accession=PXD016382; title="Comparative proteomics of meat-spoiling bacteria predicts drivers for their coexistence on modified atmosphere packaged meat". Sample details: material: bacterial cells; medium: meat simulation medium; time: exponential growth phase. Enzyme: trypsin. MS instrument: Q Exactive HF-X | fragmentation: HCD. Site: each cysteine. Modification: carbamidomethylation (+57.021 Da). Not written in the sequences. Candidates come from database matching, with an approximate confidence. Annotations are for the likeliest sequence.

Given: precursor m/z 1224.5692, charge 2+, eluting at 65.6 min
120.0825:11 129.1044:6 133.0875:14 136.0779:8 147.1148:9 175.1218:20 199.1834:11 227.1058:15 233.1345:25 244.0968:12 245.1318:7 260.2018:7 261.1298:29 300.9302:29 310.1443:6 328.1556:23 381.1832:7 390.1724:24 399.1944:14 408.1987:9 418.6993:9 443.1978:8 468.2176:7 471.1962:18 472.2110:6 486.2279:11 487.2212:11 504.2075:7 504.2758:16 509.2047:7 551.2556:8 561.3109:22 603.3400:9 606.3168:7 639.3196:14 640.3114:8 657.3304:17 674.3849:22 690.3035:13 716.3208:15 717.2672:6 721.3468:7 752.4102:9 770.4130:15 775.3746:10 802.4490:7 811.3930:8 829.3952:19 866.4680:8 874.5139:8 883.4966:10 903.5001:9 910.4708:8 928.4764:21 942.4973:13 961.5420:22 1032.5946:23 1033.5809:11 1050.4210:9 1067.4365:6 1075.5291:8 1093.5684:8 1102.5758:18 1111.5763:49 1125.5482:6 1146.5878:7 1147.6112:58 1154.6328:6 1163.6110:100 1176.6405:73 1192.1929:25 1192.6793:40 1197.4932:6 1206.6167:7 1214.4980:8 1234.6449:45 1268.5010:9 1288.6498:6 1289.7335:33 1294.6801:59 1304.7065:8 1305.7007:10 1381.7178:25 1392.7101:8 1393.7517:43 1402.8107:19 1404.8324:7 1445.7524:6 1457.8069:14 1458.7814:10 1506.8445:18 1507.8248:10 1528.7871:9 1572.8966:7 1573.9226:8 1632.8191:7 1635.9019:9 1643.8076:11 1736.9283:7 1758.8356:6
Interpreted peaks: 147.1148 (y1), 260.2018 (y2), 504.2758 (y4), 603.3400 (y5), 674.3849 (y6), 802.4490 (y7), 903.5001 (y8), 1163.6110 (y10), 1234.6449 (y11), 1381.7178 (y12), 1528.7871 (y13), 1643.8076 (y14), 1758.8356 (y15), 261.1298 (b2), 390.1724 (b3), 504.2075 (b4), 690.3035 (b5), 1067.4365 (b8), 1214.4980 (b9), 129.1044 (y1-H2O), 1146.5878 (y10-NH3), 1050.4210 (b8-NH3), 1197.4932 (b9-NH3), 1268.5010 (b10-NH3), 233.1345 (a2), 120.0825 (Imm-F), 136.0779 (Imm-Y)
Candidates, best first:
  M[+15.9949]IENWDDFFAPYTQAVDELK - 99%
Elemental formula: C112H158N24O36S
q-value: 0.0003
Taxon: Carnobacterium maltaromaticum